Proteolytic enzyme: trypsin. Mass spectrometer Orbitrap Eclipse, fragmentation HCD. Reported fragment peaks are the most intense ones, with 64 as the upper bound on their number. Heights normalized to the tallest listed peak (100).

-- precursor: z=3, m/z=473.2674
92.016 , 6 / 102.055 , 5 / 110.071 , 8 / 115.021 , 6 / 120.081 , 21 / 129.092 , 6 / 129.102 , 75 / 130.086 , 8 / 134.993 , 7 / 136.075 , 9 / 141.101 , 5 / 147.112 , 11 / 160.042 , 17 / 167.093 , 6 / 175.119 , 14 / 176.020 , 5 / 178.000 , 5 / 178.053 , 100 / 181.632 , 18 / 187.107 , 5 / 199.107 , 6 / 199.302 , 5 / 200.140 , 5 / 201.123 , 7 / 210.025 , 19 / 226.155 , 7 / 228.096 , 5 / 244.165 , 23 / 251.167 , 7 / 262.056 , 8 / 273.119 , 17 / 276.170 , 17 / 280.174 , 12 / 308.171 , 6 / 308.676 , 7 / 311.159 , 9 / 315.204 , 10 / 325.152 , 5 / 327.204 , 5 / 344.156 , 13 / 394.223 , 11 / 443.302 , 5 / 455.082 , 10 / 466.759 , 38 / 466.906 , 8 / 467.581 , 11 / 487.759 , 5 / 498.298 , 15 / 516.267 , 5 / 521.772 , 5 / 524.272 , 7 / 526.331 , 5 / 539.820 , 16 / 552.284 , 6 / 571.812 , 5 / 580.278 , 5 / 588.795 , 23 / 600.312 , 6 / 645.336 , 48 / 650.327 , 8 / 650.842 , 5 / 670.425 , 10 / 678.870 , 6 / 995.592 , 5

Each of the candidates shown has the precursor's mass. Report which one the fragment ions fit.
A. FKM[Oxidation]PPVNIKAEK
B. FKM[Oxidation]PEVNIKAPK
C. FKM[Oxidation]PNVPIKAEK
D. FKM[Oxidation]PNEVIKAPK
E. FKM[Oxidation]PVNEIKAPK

Option B: FKM[Oxidation]PEVNIKAPK.

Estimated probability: 99%
Peak identities: y1-H2O (129.102), y2 (244.165), imm F (120.081), b2 (276.170), y10-CH4SO++ (539.820), y9++ (498.298), y1 (147.112), y6 (670.425), y3 (315.204), y1-NH3 (130.086), y2-H2O (226.155), b5++ (325.152), y6-NH3++ (327.204), y9 (995.592), y10++ (571.812), imm E (102.055), y4 (443.302)